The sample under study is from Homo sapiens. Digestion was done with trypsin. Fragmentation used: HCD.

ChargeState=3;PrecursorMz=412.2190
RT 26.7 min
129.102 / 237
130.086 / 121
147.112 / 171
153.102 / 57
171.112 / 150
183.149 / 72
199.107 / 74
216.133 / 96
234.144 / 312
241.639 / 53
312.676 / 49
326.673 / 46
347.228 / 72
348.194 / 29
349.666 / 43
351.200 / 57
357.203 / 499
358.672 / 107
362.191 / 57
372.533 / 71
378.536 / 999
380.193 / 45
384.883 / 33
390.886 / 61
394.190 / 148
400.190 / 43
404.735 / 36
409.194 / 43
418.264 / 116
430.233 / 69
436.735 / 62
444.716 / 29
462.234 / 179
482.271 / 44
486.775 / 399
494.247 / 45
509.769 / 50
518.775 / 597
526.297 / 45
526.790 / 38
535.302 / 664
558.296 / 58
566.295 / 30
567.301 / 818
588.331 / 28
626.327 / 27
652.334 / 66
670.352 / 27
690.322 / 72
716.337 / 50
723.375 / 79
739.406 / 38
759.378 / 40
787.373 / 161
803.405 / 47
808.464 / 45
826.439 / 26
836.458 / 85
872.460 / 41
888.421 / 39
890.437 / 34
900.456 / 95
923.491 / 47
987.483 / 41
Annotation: 129.102 [y(1)-H2O], 130.086 [y(1)-NH3], 147.112 [y(1)], 171.112 [a(2)], 199.107 [b(2)], 216.133 [y(2)-H2O], 234.144 [y(2)], 326.673 [y(6)^2+], 347.228 [y(3)], 378.536 [y(10)^3+], 390.886 [p-CH4SO^3+], 400.190 [b(7)-H2O^2+], 409.194 [b(7)^2+], 418.264 [y(4)], 430.233 [y(8)-CH4SO^2+], 444.716 [b(8)^2+], 462.234 [y(8)^2+], 482.271 [PIRD internal], 486.775 [y(9)-CH4SO^2+], 509.769 [y(9)-H2O^2+], 518.775 [y(9)^2+], 535.302 [y(10)-CH4SO^2+], 558.296 [y(10)-H2O^2+], 566.295 [b(5)-NH3], 567.301 [y(10)^2+], 588.331 [y(6)-CH4SO], 652.334 [y(6)], 670.352 [b(6)], 716.337 [PIRDSM[Oxidation] internal], 888.421 [b(8)]
Proposed sequence: TPIRDSM[Oxidation]ALSK
Assignment confidence: very strong
Chemical formula: C51H91N15O18S | Calculated mass: 1233.6387 Da | Precursor mass error: -2.9 ppm | Intensity explained: 70% | Source protein: L-serine dehydratase/L-threonine deaminase (SDS, P20132) | Protein's organism: Homo sapiens | Observed mass: 1233.635 Da | Stretches of unproven order: R4-D5